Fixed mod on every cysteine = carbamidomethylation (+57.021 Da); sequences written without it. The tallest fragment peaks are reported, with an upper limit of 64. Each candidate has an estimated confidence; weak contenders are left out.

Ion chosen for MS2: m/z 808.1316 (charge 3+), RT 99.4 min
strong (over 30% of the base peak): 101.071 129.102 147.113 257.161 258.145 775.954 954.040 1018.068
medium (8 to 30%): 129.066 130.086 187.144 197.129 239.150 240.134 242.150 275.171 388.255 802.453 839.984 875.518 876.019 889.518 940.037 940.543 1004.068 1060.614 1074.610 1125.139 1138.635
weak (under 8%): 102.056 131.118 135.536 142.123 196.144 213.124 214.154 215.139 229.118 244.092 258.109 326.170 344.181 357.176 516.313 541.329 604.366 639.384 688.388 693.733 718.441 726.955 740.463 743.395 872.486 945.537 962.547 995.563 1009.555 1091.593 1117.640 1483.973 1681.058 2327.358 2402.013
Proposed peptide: LTELQLRARQLLDQVEQIQK (secure, 99%)
Precursor mass error: +1.1 ppm; Intensity explained: 74%; Cleavages seen: 11 of 19; Protein: Transmembrane emp24 domain-containing protein 4 (Tmed4, Q8R1V4); Protein's organism: Mus musculus; Measured neutral mass: 2421.373 Da
Identified fragments:
* 101.07 = imm Q
* 102.06 = imm E
* 129.10 = y1-H2O
* 130.09 = y1-NH3
* 147.11 = y1
* 187.14 = a2
* 197.13 = b2-H2O
* 214.15 = int LQ-CO
* 215.14 = b2
* 229.12 = int LD
* 242.15 = int LQ
* 244.09 = int DQ
* 257.16 = y2-H2O
* 258.11 = int EQ
* 258.15 = y2-NH3
* 275.17 = y2
* 326.17 = b3-H2O
* 344.18 = b3
* 357.18 = int LDQ
* 388.26 = y3
* 516.31 = y4
* 541.33 = b9++
* 718.44 = b12++
* 775.95 = b13++
* 802.45 = precursor-NH3+++
* 839.98 = b14++
* 872.49 = y7
* 889.52 = b15++
* 954.04 = b16++
* 1009.56 = b17-NH3++
* 1018.07 = b17++
* 1074.61 = b18++
* 1138.64 = b19++

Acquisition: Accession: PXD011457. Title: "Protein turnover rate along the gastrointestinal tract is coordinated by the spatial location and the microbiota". The material is from Mus musculus. The sample: fraction: SAX fraction pH 3. Peptides were generated by digestion with trypsin. How were the ions fragmented? By HCD.